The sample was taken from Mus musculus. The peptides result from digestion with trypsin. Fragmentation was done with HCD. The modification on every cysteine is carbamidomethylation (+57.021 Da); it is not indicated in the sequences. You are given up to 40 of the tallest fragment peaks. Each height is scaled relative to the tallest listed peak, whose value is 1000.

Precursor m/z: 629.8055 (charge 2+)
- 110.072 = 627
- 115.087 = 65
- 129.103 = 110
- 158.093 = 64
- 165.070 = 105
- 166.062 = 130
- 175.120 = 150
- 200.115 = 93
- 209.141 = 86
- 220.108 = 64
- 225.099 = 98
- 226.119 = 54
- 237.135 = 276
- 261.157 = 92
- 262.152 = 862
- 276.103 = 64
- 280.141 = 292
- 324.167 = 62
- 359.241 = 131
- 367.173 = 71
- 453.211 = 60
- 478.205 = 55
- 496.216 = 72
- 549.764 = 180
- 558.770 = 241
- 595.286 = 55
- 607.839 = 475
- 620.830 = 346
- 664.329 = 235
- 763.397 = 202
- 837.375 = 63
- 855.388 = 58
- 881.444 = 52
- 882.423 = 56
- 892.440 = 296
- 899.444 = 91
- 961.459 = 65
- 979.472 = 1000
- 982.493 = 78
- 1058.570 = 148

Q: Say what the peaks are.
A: 175.120 y1, 262.152 y2, 664.329 y6, 763.397 y7, 892.440 y8, 979.472 y9, 558.770 y10++, 280.141 b2, 367.173 b3, 496.216 b4, 595.286 b5, 158.093 y1-NH3, 961.459 y9-H2O, 549.764 y10-H2O++, 478.205 b4-H2O, 115.087 a1, 225.099 internal HS, 453.211 internal HSEV, 110.072 imm. H

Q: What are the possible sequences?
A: [+43.0058]-VHSEVSSLDSR (fairly confident, 90%)

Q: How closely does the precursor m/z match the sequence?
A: The calculated m/z equals 629.8047; accordingly, the error equals +1.2 ppm.

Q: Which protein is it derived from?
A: Acyl-coenzyme A thioesterase 9, mitochondrial (Acot9, Q9R0X4), residues 373 to 383.

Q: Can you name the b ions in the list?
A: b2, b3, b4 and b5.

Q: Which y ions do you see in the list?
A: y1, y2, y6, y7, y8, y9 and y10.